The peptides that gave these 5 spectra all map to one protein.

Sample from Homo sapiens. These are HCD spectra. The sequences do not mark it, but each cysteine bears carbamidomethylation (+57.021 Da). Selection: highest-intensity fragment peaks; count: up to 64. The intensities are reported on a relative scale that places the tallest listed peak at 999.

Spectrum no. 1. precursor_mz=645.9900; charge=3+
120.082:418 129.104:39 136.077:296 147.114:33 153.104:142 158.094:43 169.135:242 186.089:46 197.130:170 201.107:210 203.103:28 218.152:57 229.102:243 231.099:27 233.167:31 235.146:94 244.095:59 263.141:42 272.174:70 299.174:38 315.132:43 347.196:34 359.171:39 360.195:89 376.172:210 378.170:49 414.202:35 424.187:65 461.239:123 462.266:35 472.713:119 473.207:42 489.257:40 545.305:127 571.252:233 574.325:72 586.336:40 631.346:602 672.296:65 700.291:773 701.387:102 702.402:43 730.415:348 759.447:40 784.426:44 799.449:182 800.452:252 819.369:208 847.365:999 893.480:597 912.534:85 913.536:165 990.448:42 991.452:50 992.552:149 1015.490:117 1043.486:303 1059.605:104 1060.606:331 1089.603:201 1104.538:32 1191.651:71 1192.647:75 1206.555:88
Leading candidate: RDSPDEFPVYVGINEAK 0.99
Marked peaks: 847.365 [b7]; 700.291 [b6]; 631.346 [y6]; 893.480 [y8]; 120.082 [immonium F]; 730.415 [y7]; 1043.486 [b9]; 136.077 [immonium Y]; 169.135 [internal PV-CO]; 571.252 [b5]; 819.369 [a7]; 1089.603 [y10]; 197.130 [internal PV]; 992.552 [y9]; 545.305 [y10^2+]; 461.239 [y4]; 472.713 [b8^2+]; 1015.490 [a9]; 235.146 [internal VY-CO]; 360.195 [internal PVY]; 1206.555 [b10]; 574.325 [y5]; 672.296 [a6]; 424.187 [b7^2+]; 244.095 [internal NE]; 218.152 [y2]; 315.132 [internal NEA]; 263.141 [internal VY]; 129.104 [y1-H2O]; 359.171 [b3]; 414.202 [internal GINE]; 347.196 [y3]; 147.114 [y1]

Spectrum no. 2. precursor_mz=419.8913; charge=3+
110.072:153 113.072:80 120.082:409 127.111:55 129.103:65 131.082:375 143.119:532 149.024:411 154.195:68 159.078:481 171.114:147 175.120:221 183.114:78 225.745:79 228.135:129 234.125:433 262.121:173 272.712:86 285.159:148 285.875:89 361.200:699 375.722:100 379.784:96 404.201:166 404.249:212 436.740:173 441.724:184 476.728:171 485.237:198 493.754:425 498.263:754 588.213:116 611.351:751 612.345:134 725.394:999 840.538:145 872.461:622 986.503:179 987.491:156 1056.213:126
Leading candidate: TGLNFNLHWR 0.99
Marked peaks: 725.394 [y5]; 498.263 [y3]; 611.351 [y4]; 361.200 [y2]; 872.461 [y6]; 143.119 [internal GL-CO]; 159.078 [b2]; 234.125 [internal NF-CO]; 493.754 [y7^2+]; 120.082 [immonium F]; 131.082 [a2]; 175.120 [y1]; 485.237 [y7-NH3^2+]; 986.503 [y7]; 262.121 [internal NF]; 436.740 [y6^2+]; 110.072 [immonium H]; 285.159 [internal GLN]; 171.114 [internal GL]; 228.135 [internal LN]

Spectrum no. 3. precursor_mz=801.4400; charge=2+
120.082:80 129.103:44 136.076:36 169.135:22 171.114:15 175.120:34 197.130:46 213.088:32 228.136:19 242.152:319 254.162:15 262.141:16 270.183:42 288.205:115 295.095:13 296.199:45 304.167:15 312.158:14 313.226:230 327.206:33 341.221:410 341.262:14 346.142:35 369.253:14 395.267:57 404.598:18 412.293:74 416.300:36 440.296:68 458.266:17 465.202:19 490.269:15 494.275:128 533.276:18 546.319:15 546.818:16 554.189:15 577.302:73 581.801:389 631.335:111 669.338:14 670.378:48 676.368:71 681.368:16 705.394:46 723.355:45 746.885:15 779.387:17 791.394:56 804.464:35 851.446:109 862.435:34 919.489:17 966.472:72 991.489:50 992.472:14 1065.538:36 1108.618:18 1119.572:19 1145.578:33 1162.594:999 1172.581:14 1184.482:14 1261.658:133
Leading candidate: AGLVVPVDKNDVGYR 0.99
Marked peaks: 1162.594 [y10]; 341.221 [b4]; 581.801 [y10^2+]; 242.152 [b3]; 313.226 [a4]; 1261.658 [y11]; 494.275 [y4]; 631.335 [y11^2+]; 851.446 [y7]; 412.293 [a5]; 966.472 [y8]; 440.296 [b5]; 395.267 [internal VVPV]; 197.130 [internal VP]; 723.355 [y6]; 296.199 [internal VVP]; 270.183 [internal GLV]; 1065.538 [y9]; 136.076 [immonium Y]; 175.120 [y1]; 1145.578 [y10-NH3]; 169.135 [internal VP-CO]; 533.276 [y9^2+]; 1108.618 [b11]; 171.114 [internal GL]; 369.253 [internal GLVV]; 312.158 [internal PVD]

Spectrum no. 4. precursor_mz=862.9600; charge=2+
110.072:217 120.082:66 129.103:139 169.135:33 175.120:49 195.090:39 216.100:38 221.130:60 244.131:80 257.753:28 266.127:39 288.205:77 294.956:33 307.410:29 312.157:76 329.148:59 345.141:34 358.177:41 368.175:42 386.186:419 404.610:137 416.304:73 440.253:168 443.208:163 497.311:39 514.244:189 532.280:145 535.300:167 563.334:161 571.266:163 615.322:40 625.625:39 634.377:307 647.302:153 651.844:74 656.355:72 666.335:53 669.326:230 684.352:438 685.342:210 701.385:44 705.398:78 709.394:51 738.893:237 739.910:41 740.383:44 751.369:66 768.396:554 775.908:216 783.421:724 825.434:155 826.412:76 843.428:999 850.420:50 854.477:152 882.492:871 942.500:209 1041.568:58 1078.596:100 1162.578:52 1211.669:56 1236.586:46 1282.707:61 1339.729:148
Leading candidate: TFHGAGLVVPVDKNDVG 0.99
Marked peaks: 843.428 [y8]; 882.492 [b9]; 783.421 [b8]; 684.352 [b7]; 386.186 [b3]; 738.893 [y15^2+]; 669.326 [internal PVDKND]; 110.072 [immonium H]; 775.908 [b15^2+]; 942.500 [y9]; 514.244 [b5]; 440.253 [internal PVDK]; 571.266 [b6]; 443.208 [b4]; 825.434 [b16^2+]; 647.302 [y6]; 1339.729 [y14]; 532.280 [y5]; 1078.596 [b11]; 244.131 [internal DK]; 826.412 [y8-NH3]; 312.157 [internal PVD]; 656.355 [a7]; 120.082 [immonium F]; 1282.707 [y13]; 221.130 [a2]; 329.148 [internal NDV]; 1041.568 [y10]; 1211.669 [y12]; 666.335 [b7-H2O]; 709.394 [b14-H2O^2+]; 368.175 [b3-H2O]; 358.177 [internal DKN]; 195.090 [internal HG]; 266.127 [internal HGA]

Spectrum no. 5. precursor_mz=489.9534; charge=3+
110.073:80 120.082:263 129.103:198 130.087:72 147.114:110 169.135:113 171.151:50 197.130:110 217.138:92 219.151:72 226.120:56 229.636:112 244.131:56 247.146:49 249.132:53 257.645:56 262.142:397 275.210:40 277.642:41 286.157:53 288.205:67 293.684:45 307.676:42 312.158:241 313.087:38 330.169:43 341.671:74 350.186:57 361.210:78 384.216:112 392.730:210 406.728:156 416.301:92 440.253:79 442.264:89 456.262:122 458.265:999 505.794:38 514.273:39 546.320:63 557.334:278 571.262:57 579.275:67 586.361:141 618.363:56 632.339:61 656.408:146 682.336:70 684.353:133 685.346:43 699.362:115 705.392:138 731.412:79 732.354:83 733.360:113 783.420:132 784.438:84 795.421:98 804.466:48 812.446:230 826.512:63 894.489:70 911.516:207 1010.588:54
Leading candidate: KTFHGAGLVVPVDK 0.99
Marked peaks: 458.265 [y4]; 262.142 [y2]; 557.334 [y5]; 120.082 [immonium F]; 312.158 [internal PVD]; 812.446 [b8]; 911.516 [b9]; 129.103 [y1-H2O]; 406.728 [b8^2+]; 656.408 [y6]; 456.262 [b9^2+]; 699.362 [b7]; 169.135 [internal VP-CO]; 229.636 [y4^2+]; 197.130 [internal VP]; 147.114 [y1]; 795.421 [b8-NH3]; 110.073 [immonium H]; 440.253 [y4-H2O]; 361.210 [y3]; 341.671 [b7-NH3^2+]; 130.087 [y1-NH3]; 894.489 [b9-NH3]; 682.336 [b7-NH3]; 826.512 [y8]; 546.320 [y11^2+]; 350.186 [b7^2+]; 257.645 [b4^2+]; 244.131 [y2-H2O]; 1010.588 [b10]; 249.132 [b4-NH3^2+]; 286.157 [b5^2+]; 277.642 [b5-NH3^2+]; 505.794 [b10^2+]

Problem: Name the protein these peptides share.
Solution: Histone PARylation factor 1 (HPF1, Q9NWY4).

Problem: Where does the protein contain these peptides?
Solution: TGLNFNLHWR (98-107), RDSPDEFPVYVGINEAK (133-149), KTFHGAGLVVPVDK (220-233), TFHGAGLVVPVDKNDVG (221-237), AGLVVPVDKNDVGYR (225-239).

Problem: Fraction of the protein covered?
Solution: 47 out of 346 residues (14%).